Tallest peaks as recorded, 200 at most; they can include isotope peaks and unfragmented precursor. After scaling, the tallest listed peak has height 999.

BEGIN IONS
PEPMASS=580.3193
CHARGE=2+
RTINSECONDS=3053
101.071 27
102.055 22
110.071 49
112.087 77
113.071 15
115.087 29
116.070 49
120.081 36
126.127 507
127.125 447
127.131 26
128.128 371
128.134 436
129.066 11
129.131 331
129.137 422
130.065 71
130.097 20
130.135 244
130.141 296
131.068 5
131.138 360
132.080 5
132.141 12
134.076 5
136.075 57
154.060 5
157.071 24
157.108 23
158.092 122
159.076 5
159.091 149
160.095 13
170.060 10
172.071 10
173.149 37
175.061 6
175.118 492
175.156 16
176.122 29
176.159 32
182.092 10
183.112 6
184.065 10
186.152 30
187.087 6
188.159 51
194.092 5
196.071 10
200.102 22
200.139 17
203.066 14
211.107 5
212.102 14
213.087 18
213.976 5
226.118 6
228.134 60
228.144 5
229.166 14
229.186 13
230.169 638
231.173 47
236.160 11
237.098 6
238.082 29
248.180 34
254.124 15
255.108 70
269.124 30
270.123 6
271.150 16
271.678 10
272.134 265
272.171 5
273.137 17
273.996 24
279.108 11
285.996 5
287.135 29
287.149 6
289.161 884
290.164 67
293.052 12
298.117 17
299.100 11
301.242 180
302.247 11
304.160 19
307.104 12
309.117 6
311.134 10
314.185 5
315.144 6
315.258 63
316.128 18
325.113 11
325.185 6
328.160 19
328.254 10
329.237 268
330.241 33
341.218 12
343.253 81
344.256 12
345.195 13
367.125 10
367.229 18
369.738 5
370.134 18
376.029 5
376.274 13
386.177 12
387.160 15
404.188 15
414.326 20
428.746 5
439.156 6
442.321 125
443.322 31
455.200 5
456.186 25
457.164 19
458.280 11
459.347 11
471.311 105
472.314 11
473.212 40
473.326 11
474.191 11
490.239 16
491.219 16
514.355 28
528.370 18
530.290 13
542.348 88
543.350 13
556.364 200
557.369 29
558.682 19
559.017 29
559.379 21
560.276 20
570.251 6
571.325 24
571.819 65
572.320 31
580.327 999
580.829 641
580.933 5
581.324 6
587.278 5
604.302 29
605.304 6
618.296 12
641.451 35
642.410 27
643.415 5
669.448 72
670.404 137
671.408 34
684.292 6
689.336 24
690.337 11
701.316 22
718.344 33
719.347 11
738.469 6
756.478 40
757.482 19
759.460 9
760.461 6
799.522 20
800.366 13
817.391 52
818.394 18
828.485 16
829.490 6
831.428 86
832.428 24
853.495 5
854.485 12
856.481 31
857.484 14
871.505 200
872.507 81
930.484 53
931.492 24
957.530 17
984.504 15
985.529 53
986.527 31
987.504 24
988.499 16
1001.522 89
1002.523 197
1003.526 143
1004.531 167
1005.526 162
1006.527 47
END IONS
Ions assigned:
230.169  whole tag
126.127  reporter
175.118  y1
127.125  reporter
128.134  reporter
129.137  reporter
128.128  reporter
131.138  reporter
129.131  reporter
130.141  reporter
130.135  reporter
159.091  W immonium
670.404  b4
158.092  y1-NH3
471.311  b2
542.348  b3
343.253  b1
112.087  R-NH3 immonium
315.258  a1
985.529  b6
817.391  y6
231.173  whole tag M+1
473.212  y3-NH3
671.408  b4 M+1
986.527  b6 M+1
856.481  b5
176.122  y1 M+1
287.135  y2-NH3
514.355  a3
642.410  a4
101.071  Q immonium
127.131  reporter
689.336  y5
157.108  y1-H2O
102.055  E immonium
304.160  y2
328.160  int(QAQ)
818.394  y6 M+1
957.530  a6
490.239  y3
828.485  a5
857.484  b5 M+1
800.366  y6-NH3
543.350  b3 M+1
160.095  W immonium M+1
618.296  y4
344.256  b1 M+1
386.177  int(AQW)
132.141  reporter M+1
690.337  y5 M+1
472.314  b2 M+1
829.490  a5 M+1
643.415  a4 M+1
ID: [TMT6plex]-LQAQWER
Reliability: 0.90
PTMs: a TMT 6/10/11-plex tag on the N-terminus
Elemental formula: C49[13C]4H83N14[15N]O14
Theoretical neutral mass: 1158.6348 Da
Bonds covered: 6 of 6
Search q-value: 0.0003
Neutral mass: 1158.624 Da

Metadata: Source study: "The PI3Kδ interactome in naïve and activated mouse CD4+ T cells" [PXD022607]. Derived from Mus musculus. The sample: material: CD4+ T cell blasts; extract: streptavidin affinity purification; mixed: p110δ-AviTag vs control pull-down, unstimulated vs TCR-stimulated. Proteins were digested with trypsin. Mass spectrometer: Q Exactive Plus. Fragmentation method: HCD.